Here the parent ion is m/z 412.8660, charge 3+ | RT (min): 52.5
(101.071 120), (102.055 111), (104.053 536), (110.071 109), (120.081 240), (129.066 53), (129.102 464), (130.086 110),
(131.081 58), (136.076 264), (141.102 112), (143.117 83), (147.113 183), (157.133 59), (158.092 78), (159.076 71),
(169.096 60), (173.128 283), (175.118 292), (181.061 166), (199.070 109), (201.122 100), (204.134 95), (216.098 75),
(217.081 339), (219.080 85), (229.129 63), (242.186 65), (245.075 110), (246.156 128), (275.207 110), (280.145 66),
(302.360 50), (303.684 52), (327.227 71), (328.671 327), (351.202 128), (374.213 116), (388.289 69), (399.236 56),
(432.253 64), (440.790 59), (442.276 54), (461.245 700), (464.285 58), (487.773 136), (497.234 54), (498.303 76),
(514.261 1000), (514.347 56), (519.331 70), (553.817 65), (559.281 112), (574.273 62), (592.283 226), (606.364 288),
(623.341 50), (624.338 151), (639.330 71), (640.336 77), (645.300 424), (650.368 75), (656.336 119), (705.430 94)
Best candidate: RIEDMMSQAR
Match confidence: confident, 99%
Modified residues: none | Elemental formula: C48H85N17O17S2 | Mass error: +0.9 ppm | Share of listed intensity explained: 40% | Cleavages seen: 7 of 9 | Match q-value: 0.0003 | Protein's organism: Mus musculus | Precursor neutral mass: 1235.576 Da
Interpreted peaks: 175.12 y1, 246.16 y2, 374.21 y3, 461.25 y4, 592.28 y5, 399.24 b3, 514.26 b4, 645.30 b5, 158.09 y1-NH3, 229.13 y2-NH3, 574.27 y5-H2O, 497.23 b4-NH3, 101.07 imm Q, 102.06 imm E, 104.05 imm M

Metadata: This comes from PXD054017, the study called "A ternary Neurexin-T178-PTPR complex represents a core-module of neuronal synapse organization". Species listed for the study: Mus musculus and Rattus norvegicus. Sample details: material: brain membrane fraction; treatment: none (input membranes); method: Q Exactive HF-X, HCD top25. The peptides result from digestion with trypsin. Dissociation method: HCD.